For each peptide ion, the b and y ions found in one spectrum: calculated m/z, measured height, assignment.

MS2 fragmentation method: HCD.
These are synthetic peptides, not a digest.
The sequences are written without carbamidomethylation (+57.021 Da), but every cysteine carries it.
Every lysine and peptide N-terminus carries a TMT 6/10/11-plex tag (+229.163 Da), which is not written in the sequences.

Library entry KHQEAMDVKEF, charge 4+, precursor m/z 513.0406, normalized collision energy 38
166.086 | 390 [y1]
284.853 | 120 [b3+++]
294.218 | 40 [b1++]
295.129 | 20 [y2]
327.868 | 410 [b4+++]
351.547 | 300 [b5+++]
362.747 | 340 [b2++]
395.227 | 10 [b6+++]
426.776 | 250 [b3++]
433.569 | 180 [b7+++]
491.298 | 549 [b4++]
526.816 | 539 [b5++]
585.678 | 629 [b9+++]
587.428 | 50 [b1]
592.337 | 120 [b6++]
628.692 | 180 [b10+++]
649.850 | 999 [b7++]
652.387 | 280 [y3]
699.384 | 70 [b8++]
724.487 | 30 [b2]
751.455 | 50 [y4]
866.482 | 50 [y5]

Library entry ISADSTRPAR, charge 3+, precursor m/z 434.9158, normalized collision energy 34
172.108 | 30 [y3++]
175.119 | 220 [y1]
246.156 | 30 [y2]
250.159 | 10 [y4++]
300.682 | 40 [y5++]
343.209 | 410 [y3]
343.254 | 120 [b1]
344.198 | 999 [y6++]
401.712 | 20 [y7++]
430.286 | 150 [b2]
437.230 | 20 [y8++]
480.746 | 110 [y9++]
501.323 | 150 [b3]
529.296 | 10 [b8++]
564.814 | 60 [b9++]
616.350 | 519 [b4]
687.390 | 20 [y6]
703.382 | 60 [b5]

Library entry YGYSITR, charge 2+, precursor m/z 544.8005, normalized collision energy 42
175.119 | 999 [y1]
276.167 | 110 [y2]
389.251 | 50 [y3]
393.234 | 150 [b1]
450.255 | 190 [b2]
476.283 | 50 [y4]
613.318 | 270 [b3]
639.346 | 30 [y5]
696.367 | 130 [y6]
700.350 | 450 [b4]
813.434 | 70 [b5]

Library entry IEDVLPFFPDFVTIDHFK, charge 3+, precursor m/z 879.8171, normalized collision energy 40
330.705 | 70 [y3++]
343.254 | 80 [b1]
376.276 | 290 [y1]
388.219 | 30 [y4++]
472.297 | 70 [b2]
495.285 | 30 [y6++]
523.344 | 400 [y2]
544.819 | 10 [y7++]
587.324 | 849 [b3]
618.353 | 10 [y8++]
660.403 | 400 [y3]
686.392 | 749 [b4]
724.393 | 20 [y10++]
775.430 | 200 [y4]
799.476 | 999 [b5]
888.514 | 80 [y5]
896.529 | 80 [b6]
989.562 | 140 [y6]
1043.597 | 210 [b7]
1088.630 | 40 [y7]
1190.666 | 90 [b8]
1235.699 | 30 [y8]
1350.725 | 20 [y9]
1402.746 | 10 [b10]
1447.778 | 70 [y10]

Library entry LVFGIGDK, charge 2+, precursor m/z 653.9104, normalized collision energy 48
343.254 | 999 [b1]
376.276 | 579 [y1]
442.323 | 370 [b2]
491.303 | 60 [y2]
548.324 | 190 [y3]
589.391 | 130 [b3]
646.413 | 190 [b4]
661.408 | 50 [y4]
718.430 | 130 [y5]
759.497 | 30 [b5]
865.498 | 100 [y6]
931.545 | 30 [b7]
964.567 | 20 [y7]

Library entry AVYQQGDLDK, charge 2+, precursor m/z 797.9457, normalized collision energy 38
301.207 | 879 [b1]
376.276 | 999 [y1]
400.276 | 789 [b2]
491.303 | 190 [y2]
563.339 | 370 [b3]
604.387 | 440 [y3]
691.398 | 310 [b4]
719.414 | 90 [y4]
776.435 | 300 [y5]
819.456 | 150 [b5]
876.478 | 60 [b6]
904.494 | 160 [y6]
991.505 | 280 [b7]
1032.552 | 90 [y7]
1104.589 | 60 [b8]
1195.616 | 200 [y8]
1219.616 | 190 [b9]
1294.684 | 80 [y9]

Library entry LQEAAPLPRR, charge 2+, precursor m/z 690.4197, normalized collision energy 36
175.119 | 999 [y1]
331.220 | 10 [y2]
343.254 | 220 [b1]
428.273 | 40 [y3]
455.267 | 30 [y8++]
471.313 | 110 [b2]
519.296 | 20 [y9++]
600.355 | 200 [b3]
603.364 | 200 [b9++]
638.410 | 80 [y5]
671.393 | 200 [b4]
709.447 | 40 [y6]
742.430 | 360 [b5]
780.484 | 110 [y7]
839.482 | 60 [b6]
909.526 | 60 [y8]
952.567 | 230 [b7]
1037.585 | 100 [y9]
1049.619 | 50 [b8]
1205.720 | 430 [b9]

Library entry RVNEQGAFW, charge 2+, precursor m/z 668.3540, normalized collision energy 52
205.097 | 920 [y1]
352.166 | 131 [y2]
364.716 | 657 [b4++]
386.271 | 631 [b1]
428.746 | 473 [b5++]
457.256 | 158 [b6++]
485.340 | 342 [b2]
599.383 | 421 [b3]
728.425 | 999 [b4]
856.484 | 342 [b5]
913.505 | 289 [b6]